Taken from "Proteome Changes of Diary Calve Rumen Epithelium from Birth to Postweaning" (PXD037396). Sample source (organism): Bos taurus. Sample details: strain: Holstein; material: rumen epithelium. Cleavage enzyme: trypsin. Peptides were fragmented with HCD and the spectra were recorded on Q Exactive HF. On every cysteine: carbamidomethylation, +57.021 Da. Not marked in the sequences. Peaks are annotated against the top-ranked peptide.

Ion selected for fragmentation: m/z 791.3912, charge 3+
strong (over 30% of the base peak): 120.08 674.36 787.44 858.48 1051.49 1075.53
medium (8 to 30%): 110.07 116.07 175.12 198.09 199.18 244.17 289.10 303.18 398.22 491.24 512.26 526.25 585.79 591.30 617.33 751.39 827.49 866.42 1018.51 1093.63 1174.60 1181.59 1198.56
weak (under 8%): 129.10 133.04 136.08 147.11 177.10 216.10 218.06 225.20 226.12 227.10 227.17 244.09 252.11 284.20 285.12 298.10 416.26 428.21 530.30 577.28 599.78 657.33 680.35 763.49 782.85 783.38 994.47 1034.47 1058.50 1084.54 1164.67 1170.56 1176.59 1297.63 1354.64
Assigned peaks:
m/z 674.36: y6
m/z 1075.53: y10
m/z 787.44: y7
m/z 120.08: Imm-F
m/z 1051.49: b10
m/z 858.48: y8
m/z 1198.56: b11
m/z 1174.60: y11
m/z 1018.51: y9
m/z 175.12: y1
m/z 512.26: b4
m/z 591.30: b5-H2O
m/z 617.33: y5
m/z 526.25: b10²⁺
m/z 866.42: b8
m/z 751.39: b7
m/z 289.10: int. GCA
m/z 398.22: b3
m/z 110.07: Imm-H
m/z 303.18: y2
m/z 252.11: int. HN
m/z 1297.63: b12
m/z 680.35: b6
m/z 530.30: y4
m/z 599.78: b11²⁺
m/z 994.47: b9
m/z 216.10: int. DQ-CO
m/z 1058.50: y10-NH3
m/z 244.09: int. DQ
m/z 1170.56: a11
m/z 133.04: Imm-C(cam)
m/z 218.06: int. GC
m/z 416.26: y3
m/z 657.33: y6-NH3
m/z 1034.47: b10-NH3
m/z 1354.64: b13
Leading candidate: FLHNPAADQGFVGCALGSNIQR
Conf.: 99%
Next best: -
Molecular formula: C103H158N32O31S | Precursor mass error: +1.1 ppm | Backbone bonds with an ion: 18 of 21 | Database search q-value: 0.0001 | Protein: Methanethiol oxidase (SELENBP1, Q2KJ32) | Position in protein: 255-276 | Order not fixed by the main ion series: F1-H3, P5-A6